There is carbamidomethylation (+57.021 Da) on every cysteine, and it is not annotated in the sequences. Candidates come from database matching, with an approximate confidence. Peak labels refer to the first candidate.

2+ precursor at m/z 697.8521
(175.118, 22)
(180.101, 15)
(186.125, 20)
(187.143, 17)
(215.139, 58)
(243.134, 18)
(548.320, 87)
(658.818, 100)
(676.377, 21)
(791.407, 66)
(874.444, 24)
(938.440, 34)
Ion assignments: y1 = 175.118 | a2 = 215.139 | b2 = 243.134 | y4 = 548.320 | y5 = 676.377 | y6 = 791.407 | y7-CH4SO = 874.444 | y7 = 938.440
Peptide candidates:
1. ELTLM[Oxidation]DQPYIR - 99%
Chemical formula: C61H99N15O20S; Monoisotopic mass: 1393.6912 Da; Matched intensity: 69%; Cleavages seen: 6 of 10; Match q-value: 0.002

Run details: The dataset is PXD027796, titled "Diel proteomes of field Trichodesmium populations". Field populations of the nitrogen-fixing cyanobacterium Trichodesmium were sampled over a diel cycle in the subtropical Atlantic to follow day-night oscillations of the proteome. Colonies were collected in biological triplicate at several time points, and the study asks how photosynthesis and nitrogen fixation can occur together during the day. The sample: organism: Trichodesmium; material: colonies of mixed morphology; setting: open ocean surface, subtropical Atlantic; extract: SDS protein extract, tryptic digest. Proteolysis was carried out with trypsin. Instrument used: Q Exactive HF.